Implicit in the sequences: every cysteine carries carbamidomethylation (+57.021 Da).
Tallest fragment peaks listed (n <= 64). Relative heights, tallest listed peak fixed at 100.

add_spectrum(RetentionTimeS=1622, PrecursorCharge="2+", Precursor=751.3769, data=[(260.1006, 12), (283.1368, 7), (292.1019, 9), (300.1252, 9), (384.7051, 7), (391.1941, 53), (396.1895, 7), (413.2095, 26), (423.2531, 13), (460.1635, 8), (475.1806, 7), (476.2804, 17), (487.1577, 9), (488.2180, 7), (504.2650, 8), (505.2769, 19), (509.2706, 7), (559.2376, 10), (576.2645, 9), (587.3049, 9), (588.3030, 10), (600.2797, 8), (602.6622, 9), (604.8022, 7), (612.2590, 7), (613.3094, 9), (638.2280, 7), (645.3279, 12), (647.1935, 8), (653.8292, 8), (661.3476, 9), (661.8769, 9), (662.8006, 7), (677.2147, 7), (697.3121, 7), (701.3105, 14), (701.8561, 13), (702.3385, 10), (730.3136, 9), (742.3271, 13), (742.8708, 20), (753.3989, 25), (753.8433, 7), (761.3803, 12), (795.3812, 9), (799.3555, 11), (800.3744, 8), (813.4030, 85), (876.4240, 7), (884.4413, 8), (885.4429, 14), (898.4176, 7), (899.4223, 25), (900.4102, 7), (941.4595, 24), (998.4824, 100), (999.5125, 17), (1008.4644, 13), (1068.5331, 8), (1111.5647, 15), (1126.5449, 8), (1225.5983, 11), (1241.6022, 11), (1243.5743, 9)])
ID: YLNLGGAPEGPAGTGK
How sure: 90%
Other contenders: -
Theoretical neutral mass: 1500.7573 Da; Mass error: -12.0 ppm; Explained intensity: 39%; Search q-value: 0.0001; Measured neutral mass: 1500.739 Da; Order taken from the database: Y1-L2, P8-E9, G10-K16
Annotation: 283.1368 = int GGAP | 391.1941 = b3 | 587.3049 = y7 | 613.3094 = y14++ | 742.8708 = p-NH3++ | 813.4030 = y9 | 884.4413 = y10 | 898.4176 = b9-NH3 | 941.4595 = y11 | 998.4824 = y12 | 1111.5647 = y13 | 1225.5983 = y14

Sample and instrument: Recorded for this sample: organism: Macaca fascicularis; material: sperm. The digestion used trypsin. Mass spectrometer: timsTOF Pro.